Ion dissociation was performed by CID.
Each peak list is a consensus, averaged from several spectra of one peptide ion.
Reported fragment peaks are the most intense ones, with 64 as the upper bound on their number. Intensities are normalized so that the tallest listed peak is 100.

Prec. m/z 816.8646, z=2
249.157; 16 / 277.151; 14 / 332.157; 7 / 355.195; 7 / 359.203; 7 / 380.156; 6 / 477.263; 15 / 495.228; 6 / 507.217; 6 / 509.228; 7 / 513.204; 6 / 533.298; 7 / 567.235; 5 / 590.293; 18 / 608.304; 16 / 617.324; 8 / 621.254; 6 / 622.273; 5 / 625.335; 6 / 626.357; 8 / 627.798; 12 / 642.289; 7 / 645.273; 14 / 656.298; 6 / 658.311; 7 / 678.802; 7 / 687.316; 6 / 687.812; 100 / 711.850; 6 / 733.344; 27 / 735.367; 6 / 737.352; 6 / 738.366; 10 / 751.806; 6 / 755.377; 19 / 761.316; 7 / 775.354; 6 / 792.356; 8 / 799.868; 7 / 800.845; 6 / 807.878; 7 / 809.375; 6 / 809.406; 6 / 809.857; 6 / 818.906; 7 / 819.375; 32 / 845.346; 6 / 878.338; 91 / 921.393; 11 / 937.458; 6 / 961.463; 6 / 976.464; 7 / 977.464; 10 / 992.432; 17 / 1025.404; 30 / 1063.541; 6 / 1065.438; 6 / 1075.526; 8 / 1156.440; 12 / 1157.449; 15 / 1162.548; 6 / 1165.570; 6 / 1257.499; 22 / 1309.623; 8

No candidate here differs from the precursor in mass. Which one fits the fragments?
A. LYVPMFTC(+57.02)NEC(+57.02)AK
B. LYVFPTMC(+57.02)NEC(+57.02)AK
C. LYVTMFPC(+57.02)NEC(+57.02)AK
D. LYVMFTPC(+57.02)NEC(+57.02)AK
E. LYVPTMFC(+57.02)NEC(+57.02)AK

Answer C: LYVTMFPC(+57.02)NEC(+57.02)AK.

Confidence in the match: high
Ion assignments: 249.157 a2 | 277.151 b2 | 332.157 int. VTM | 380.156 int. TMF | 477.263 b4 | 495.228 int. YVTM | 507.217 y4 | 513.204 y8++ | 590.293 b5-H2O | 608.304 b5 | 621.254 y5 | 737.352 b6-H2O | 751.806 y12-NH3++ | 755.377 b6 | 878.338 y7 | 1025.404 y8 | 1156.440 y9 | 1157.449 y9 isotope | 1257.499 y10